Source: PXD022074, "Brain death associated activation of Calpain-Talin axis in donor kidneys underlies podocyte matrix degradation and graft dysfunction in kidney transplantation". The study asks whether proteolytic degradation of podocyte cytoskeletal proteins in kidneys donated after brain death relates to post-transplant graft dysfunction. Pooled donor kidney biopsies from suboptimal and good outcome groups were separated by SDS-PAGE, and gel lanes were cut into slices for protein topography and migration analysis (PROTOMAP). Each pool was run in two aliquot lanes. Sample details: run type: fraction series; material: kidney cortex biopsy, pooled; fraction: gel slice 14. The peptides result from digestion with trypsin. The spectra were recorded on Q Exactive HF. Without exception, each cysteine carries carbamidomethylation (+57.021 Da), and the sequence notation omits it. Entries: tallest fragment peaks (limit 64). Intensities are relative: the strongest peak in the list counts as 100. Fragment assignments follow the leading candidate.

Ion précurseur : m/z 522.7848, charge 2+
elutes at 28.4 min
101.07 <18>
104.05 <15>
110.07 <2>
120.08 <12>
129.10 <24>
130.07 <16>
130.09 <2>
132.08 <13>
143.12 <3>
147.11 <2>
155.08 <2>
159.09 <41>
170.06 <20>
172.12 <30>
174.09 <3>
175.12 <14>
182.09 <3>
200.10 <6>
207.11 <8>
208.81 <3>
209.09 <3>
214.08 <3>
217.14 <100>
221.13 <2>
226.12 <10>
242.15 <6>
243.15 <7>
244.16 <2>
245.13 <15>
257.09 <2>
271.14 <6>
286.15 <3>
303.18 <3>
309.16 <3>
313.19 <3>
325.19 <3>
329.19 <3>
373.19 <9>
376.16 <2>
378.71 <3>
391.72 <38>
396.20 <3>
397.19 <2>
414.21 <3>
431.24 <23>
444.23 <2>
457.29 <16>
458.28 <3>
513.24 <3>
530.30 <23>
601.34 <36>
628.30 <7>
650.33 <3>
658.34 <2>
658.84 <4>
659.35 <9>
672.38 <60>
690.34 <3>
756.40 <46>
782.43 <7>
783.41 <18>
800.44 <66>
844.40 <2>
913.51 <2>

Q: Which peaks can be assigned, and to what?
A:
m/z 175.12: y1 +R
m/z 303.18: y2 +Q
m/z 431.24: y3 +Q
m/z 530.30: y4 +V
m/z 601.34: y5 +A
m/z 672.38: y6 +A
m/z 800.44: y7 +Q
m/z 245.13: b2 +MI
m/z 373.19: b3 +Q
m/z 444.23: b4 +A
m/z 286.15: y2-NH3
m/z 414.21: y3-NH3
m/z 783.41: y7-NH3
m/z 217.14: a2
m/z 200.10: int QA
m/z 242.15: int IQ
m/z 271.14: int QAA
m/z 101.07: Q immonium
m/z 104.05: M immonium

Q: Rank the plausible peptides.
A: MIQAAVQQR
Certainty: almost certain

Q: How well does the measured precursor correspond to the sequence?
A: Calculation gives m/z 522.7846, hence an error of +0.4 ppm.

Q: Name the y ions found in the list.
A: y1, y2, y3, y4, y5, y6 and y7.

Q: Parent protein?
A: Sedoheptulokinase (SHPK, Q9UHJ6), residues 354 to 362.

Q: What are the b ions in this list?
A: b2, b3 and b4.